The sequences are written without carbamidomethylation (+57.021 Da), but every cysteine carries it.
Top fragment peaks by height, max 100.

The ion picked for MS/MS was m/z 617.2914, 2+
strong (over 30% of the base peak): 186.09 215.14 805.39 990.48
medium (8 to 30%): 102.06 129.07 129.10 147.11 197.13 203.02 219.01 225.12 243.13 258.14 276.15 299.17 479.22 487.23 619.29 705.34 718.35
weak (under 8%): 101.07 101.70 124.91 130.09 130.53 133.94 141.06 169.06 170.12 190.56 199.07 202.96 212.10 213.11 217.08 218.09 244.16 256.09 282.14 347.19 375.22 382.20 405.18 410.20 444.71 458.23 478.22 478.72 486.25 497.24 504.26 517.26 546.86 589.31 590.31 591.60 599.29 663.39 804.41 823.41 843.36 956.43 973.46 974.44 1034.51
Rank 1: EIGQSVDEVEK selected as M+1 [90%]
PTMs: none | Monoisotopic mass: 1231.5932 Da | Matched intensity: 70% | Protein: Spectrin beta chain, non-erythrocytic 1 (SPTBN1, Q01082) | Protein's organism: Homo sapiens | Observed mass: 1232.568 Da (M+1 peak)
Peak assignments: 101.07 = immonium Q, 102.06 = a1, 129.10 = y1-H2O, 130.09 = y1-NH3, 147.11 = y1, 186.09 = internal GQ, 215.14 = a2, 225.12 = b2-H2O, 243.13 = b2, 258.14 = y2-H2O, 276.15 = y2, 282.14 = b3-H2O, 299.17 = internal IGQ, 375.22 = y3, 410.20 = b4-H2O, 458.23 = y8-H2O(2+), 486.25 = y4-H2O, 487.23 = y9-NH3(2+), 497.24 = b5-H2O, 504.26 = y4, 619.29 = y5, 718.35 = y6, 805.39 = y7, 973.46 = y9-NH3, 990.48 = y9

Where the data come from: The sample was taken from Homo sapiens. The sample: strain: HUVEC; material: endothelial cell lysate immunoprecipitate; genotype: p130Cas 15F mutant overexpression; treatment: untreated; time: 0 min; extract: p130Cas IP; method: nanoLC-MS/MS Q Exactive, label-free DDA. The proteins had been digested by trypsin. Fragmentation: HCD.